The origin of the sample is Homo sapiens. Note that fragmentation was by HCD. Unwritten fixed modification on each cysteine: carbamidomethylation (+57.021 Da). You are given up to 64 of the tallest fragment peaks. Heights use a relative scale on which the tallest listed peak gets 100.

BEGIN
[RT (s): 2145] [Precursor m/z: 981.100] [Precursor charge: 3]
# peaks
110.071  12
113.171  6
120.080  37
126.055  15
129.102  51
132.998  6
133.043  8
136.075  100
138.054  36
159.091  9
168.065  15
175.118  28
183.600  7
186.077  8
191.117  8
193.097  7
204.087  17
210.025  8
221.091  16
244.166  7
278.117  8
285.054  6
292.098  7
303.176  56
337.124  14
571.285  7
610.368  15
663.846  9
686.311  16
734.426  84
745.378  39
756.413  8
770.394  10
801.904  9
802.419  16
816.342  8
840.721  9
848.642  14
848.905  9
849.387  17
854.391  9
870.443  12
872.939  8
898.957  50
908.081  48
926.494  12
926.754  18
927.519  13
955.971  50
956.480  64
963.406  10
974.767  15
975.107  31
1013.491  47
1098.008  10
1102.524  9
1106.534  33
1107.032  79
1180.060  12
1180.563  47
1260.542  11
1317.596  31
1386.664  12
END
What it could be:
1) YGSGGCFWDN(deam)GHLYREDQTSPAPGLR (confidence 0.98)
Mods: deamidation on N10; Calculated mass: 2940.2886 Da; Share of listed intensity explained: 46%; Species: Homo sapiens; Neutral mass: 2940.278 Da; Residues whose order the peaks leave open: G4-C6, W8-D9, R15-D17, Q18-S20, P21-L25
Peak labels: 110.071 imm(H), 120.080 imm(F), 133.043 imm(C(cam)), 136.075 imm(Y), 159.091 imm(W), 175.118 y1, 193.097 a2, 221.091 b2, 610.368 y6, 663.846 y12^2+, 745.378 y13^2+, 801.904 y14^2+, 870.443 y15^2+, 898.957 y16^2+, 926.494 y9, 926.754 y25^3+, 956.480 y17^2+, 975.107 precursor-H2O^3+, 1098.008 y19-H2O^2+, 1107.032 y19^2+, 1180.563 y20^2+, 1317.596 y23^2+